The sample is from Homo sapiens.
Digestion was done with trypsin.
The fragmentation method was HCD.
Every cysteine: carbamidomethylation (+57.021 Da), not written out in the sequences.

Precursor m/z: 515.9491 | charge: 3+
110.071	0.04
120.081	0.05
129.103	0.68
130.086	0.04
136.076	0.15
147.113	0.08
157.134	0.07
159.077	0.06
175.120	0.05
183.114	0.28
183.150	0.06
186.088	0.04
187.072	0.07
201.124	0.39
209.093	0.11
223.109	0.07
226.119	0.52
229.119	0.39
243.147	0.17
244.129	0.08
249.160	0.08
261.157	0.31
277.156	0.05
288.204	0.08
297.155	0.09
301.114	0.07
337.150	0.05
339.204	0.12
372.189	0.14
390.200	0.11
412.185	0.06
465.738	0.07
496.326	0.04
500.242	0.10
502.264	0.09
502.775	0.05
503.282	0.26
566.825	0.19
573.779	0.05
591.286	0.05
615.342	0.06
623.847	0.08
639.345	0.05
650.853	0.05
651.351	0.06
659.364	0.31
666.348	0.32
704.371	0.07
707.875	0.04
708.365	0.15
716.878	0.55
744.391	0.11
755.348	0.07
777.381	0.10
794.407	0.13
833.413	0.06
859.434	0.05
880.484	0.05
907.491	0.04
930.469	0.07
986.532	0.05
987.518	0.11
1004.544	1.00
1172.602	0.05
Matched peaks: 147.11 = y1 | 261.16 = y2 | 390.20 = y3 | 503.28 = y4 | 666.35 = y5 | 794.41 = y6 | 907.49 = y7 | 1004.54 = y8 | 502.78 = y8²⁺ | 566.83 = y9²⁺ | 623.85 = y10²⁺ | 659.36 = y11²⁺ | 716.88 = y12²⁺ | 229.12 = b2 | 639.35 = b6 | 880.48 = b8 | 129.10 = y1-H2O | 130.09 = y1-NH3 | 243.15 = y2-H2O | 244.13 = y2-NH3 | 372.19 = y3-H2O | 777.38 = y6-NH3 | 986.53 = y8-H2O | 987.52 = y8-NH3 | 650.85 = y11-NH3²⁺ | 707.88 = y12-H2O²⁺ | 708.37 = y12-NH3²⁺ | 201.12 = a2 | 159.08 = int. DA-CO | 186.09 = int. AN | 187.07 = int. DA | 249.16 = int. YL-CO | 277.16 = int. YL | 301.11 = int. DAN | 339.20 = int. PIQ | 502.26 = int. PIQY | 744.39 = int. PIQYLE | 136.08 = imm(Y) | 651.35 = y11-NH3²⁺ iso1
Best hit: LDANKPIQYLENK [0.99]
Modified residues: none | Elemental formula: C69H112N18O22 | Calculated monoisotopic mass: 1544.8199 Da | Mass error: +3.6 ppm | Cleavages seen: 12 of 12 | Protein match: von Willebrand factor A domain-containing protein 3B (VWA3B, Q502W6) | Location: 949-961 | Organism: Homo sapiens | Neutral mass: 1544.825 Da | Order not shown by the fragments: none